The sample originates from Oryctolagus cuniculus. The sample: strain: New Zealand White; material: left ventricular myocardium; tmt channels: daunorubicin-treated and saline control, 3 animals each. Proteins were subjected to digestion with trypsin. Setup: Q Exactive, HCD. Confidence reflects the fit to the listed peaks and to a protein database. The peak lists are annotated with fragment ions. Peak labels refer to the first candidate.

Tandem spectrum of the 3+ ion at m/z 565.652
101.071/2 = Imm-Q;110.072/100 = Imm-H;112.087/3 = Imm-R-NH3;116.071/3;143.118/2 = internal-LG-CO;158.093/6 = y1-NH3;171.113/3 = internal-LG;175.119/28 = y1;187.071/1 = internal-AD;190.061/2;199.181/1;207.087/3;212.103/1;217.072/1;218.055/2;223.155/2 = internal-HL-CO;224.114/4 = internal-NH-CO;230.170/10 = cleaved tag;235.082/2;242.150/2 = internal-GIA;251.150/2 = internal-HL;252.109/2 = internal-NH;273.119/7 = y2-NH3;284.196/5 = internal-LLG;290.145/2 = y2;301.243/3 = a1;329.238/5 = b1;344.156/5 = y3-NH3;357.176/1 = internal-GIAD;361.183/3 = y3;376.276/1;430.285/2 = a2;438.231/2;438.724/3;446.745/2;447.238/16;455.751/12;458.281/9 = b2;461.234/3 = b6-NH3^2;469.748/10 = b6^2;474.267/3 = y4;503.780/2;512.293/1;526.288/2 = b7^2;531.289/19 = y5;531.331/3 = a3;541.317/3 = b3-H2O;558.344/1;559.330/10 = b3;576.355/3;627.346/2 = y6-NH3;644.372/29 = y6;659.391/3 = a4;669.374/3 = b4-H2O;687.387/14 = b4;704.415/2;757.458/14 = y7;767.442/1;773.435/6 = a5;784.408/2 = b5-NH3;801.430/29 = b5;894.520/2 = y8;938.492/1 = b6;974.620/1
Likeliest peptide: [TMT6plex]-VETQNHLLGIADR, probability 99%
Calculated monoisotopic mass: 1693.9314 Da
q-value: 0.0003
Measured neutral mass: 1693.934 Da